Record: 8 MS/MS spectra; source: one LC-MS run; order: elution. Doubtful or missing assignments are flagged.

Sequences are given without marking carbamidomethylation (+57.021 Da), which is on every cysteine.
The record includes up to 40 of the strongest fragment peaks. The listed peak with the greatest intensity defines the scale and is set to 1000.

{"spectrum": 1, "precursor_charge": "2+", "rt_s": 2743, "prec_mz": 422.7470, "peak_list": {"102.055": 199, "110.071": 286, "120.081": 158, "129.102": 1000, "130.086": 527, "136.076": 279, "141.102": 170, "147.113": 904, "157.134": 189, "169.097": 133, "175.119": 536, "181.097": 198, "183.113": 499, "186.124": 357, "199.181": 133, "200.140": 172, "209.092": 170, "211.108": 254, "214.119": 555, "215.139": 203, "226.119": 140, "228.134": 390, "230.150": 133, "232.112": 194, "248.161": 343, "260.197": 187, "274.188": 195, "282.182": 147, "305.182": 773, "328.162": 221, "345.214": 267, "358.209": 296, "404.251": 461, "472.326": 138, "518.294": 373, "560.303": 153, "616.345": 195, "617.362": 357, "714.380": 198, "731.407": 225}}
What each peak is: 147.113 y1, 248.161 y2, 305.182 y3, 404.251 y4, 518.294 y5, 617.362 y6, 731.407 y7, 228.134 b2, 129.102 y1-H2O, 130.086 y1-NH3, 230.150 y2-H2O, 714.380 y7-NH3, 211.108 b2-NH3, 200.140 a2, 186.124 internal NV-CO, 214.119 internal NV, 328.162 internal NVN
Candidates:
1. LNVNVGTK - confident

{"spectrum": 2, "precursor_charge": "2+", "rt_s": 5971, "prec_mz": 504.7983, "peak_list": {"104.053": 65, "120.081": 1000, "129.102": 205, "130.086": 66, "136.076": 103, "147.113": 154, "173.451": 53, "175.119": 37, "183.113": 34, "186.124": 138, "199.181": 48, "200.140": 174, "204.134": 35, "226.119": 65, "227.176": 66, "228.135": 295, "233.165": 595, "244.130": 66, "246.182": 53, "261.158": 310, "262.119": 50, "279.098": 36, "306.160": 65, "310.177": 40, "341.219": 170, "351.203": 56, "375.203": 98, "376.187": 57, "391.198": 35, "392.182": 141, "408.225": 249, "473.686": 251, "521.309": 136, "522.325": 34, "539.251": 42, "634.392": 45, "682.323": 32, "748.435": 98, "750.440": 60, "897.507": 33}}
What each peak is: 147.113 y1, 408.225 y3, 521.309 y4, 634.392 y5, 261.158 b2, 375.203 b3, 748.435 b6, 129.102 y1-H2O, 130.086 y1-NH3, 244.130 y2-NH3, 391.198 y3-NH3, 233.165 a2, 199.181 internal II-CO, 200.140 internal LN-CO, 227.176 internal II, 228.135 internal LN, 262.119 internal FN, 341.219 internal LNI, 120.081 Imm-F
Candidates:
1. FLNIIFNK - probable

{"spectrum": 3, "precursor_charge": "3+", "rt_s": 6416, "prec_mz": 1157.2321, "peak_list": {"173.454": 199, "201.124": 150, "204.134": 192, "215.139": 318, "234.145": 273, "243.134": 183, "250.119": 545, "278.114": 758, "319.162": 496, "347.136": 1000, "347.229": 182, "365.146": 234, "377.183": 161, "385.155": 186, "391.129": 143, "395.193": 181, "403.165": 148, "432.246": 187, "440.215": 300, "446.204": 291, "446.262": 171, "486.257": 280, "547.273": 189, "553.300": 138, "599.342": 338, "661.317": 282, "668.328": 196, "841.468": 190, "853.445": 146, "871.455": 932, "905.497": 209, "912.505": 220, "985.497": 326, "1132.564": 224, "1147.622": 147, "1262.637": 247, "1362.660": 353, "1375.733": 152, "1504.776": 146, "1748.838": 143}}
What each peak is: no assignments
Candidates: unknown
Several fragments fit a peptide of similar m/z: ELCTELTNLYNNNNASLELDLESKEDVISK (3+), giving 234.145 y2, 243.134 b2, 347.229 y3, 403.165 b3, 905.497 y8, 1147.622 y10, 1375.733 y12, 1504.776 y13

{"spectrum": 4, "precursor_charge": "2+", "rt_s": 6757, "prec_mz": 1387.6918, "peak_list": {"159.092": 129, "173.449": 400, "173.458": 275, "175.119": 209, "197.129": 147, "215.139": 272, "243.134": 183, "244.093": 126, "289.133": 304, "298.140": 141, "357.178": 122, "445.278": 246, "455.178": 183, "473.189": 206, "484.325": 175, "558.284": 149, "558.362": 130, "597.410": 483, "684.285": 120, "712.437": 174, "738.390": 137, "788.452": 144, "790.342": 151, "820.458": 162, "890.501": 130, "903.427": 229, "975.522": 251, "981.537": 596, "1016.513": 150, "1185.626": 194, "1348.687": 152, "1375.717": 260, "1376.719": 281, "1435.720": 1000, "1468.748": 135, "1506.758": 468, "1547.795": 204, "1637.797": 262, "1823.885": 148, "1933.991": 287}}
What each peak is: no assignments
Candidates: none found

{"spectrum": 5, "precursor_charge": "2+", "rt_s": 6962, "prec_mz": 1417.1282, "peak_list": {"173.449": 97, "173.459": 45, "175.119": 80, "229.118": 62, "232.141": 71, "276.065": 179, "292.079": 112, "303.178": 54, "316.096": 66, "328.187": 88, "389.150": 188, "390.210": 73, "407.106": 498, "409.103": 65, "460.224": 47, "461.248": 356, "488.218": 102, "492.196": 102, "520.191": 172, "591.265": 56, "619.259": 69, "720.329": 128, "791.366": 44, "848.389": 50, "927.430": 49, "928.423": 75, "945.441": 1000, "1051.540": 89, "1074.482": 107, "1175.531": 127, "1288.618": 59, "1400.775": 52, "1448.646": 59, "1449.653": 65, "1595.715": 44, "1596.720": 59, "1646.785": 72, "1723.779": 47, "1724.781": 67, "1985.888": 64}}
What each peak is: no assignments
Candidates: no confident match
Several fragments fit a peptide of similar m/z: MCDLVLDGGFGAFCLTEPGAGSDASAGR (2+), giving 175.119 y1, 232.141 y2, 292.079 b2, 303.178 y3, 390.210 y4, 407.106 b3, 461.248 y5, 520.191 b4, 619.259 b5, 720.329 y8, 791.366 y9, 848.389 y10, 945.441 y11, 1074.482 y12, 1175.531 y13, 1288.618 y14, 1448.646 y15, 1595.715 y16, 1723.779 y18

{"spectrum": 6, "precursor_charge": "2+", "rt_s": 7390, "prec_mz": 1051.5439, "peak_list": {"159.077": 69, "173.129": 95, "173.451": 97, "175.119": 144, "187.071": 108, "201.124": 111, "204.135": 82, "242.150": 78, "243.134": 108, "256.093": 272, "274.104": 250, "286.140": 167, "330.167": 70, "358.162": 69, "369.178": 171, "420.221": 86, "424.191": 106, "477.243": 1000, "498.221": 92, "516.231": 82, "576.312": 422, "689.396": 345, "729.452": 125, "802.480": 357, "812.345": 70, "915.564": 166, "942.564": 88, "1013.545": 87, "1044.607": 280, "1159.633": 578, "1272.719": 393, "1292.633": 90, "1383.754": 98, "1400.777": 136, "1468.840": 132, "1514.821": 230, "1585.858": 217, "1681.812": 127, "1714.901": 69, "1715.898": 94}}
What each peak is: no assignments
Candidates: unidentified
Several fragments fit a peptide of similar m/z: DASLEANQIDEILLVGGSTR (2+), giving 175.119 y1, 187.071 b2, 274.104 b3, 420.221 y4, 477.243 y5, 516.231 b5, 576.312 y6, 689.396 y7, 802.480 y8, 915.564 y9, 1044.607 y10, 1159.633 y11, 1272.719 y12, 1400.777 y13, 1514.821 y14, 1585.858 y15, 1714.901 y16

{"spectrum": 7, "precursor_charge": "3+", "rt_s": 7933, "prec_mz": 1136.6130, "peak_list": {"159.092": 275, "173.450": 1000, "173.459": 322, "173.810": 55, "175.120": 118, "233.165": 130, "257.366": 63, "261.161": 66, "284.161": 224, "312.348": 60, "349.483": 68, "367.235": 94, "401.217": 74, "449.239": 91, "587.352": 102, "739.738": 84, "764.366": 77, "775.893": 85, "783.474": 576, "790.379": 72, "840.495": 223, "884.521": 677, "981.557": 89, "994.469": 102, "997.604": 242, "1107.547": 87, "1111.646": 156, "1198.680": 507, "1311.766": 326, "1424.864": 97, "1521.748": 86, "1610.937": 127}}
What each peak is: 175.120 y1, 587.352 y5, 783.474 y7, 884.521 y8, 997.604 y9, 1111.646 y10, 1198.680 y11, 1311.766 y12, 1610.937 y14, 449.239 b4, 284.161 b3-H2O, 233.165 internal IF-CO, 261.161 internal IF, 367.235 internal PVGL, 401.217 internal LTW, 159.092 Imm-W
Candidates:
1. STIFLQSNVPEHTELTWLLSNITPVGLLER - probable

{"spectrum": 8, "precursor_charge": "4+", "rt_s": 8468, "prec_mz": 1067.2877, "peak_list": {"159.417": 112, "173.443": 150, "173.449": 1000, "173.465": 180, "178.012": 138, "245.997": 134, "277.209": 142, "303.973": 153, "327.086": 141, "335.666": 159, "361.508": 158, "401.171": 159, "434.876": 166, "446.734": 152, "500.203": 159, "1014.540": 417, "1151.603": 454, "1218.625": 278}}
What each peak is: no assignments
Candidates: not identified

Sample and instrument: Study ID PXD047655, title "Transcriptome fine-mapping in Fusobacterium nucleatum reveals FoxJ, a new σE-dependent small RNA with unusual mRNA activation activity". Sample: Fusobacterium nucleatum subsp. nucleatum ATCC 23726. Conditions of this sample: strain: ATCC 23726; material: cells; genome: NZ_CP028109.1. Peptides were generated by digestion with trypsin. Run on Orbitrap Fusion, fragmented with HCD.